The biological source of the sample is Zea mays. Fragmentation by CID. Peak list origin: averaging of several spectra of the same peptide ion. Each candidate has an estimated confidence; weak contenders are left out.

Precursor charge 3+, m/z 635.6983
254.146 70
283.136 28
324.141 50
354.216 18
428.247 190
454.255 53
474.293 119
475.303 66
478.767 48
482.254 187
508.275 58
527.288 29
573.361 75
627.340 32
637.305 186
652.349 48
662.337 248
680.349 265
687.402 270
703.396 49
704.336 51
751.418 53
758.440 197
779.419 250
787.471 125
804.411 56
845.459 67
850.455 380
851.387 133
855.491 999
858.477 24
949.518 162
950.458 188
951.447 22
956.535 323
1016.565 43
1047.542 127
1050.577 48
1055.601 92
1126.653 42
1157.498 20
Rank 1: PGVVEPTVAVTPANVTVVR, probability 99%
Mods: none; Chemical formula: C85H145N23O26; Share of listed intensity explained: 78%
Peak labels: y4 (474.29), y5 +V (573.36), y6 +N (687.40), y7 +A (758.44), y8 +P (855.49), y8++ (428.25), y9 +T (956.54), y9++ (478.77), y10 +V (1055.60), y11 +A (1126.65), b3 +PGV (254.15), b5 +VE (482.25), b7 +PT (680.35), b8 +V (779.42), b9 +A (850.46), b10 +V (949.52), b11 +T (1050.58), y14-H2O++ (703.40), b7-H2O (662.34), a5 (454.26), a7 (652.35), a8 (751.42), internal PAN (283.14), y4 13C (475.30)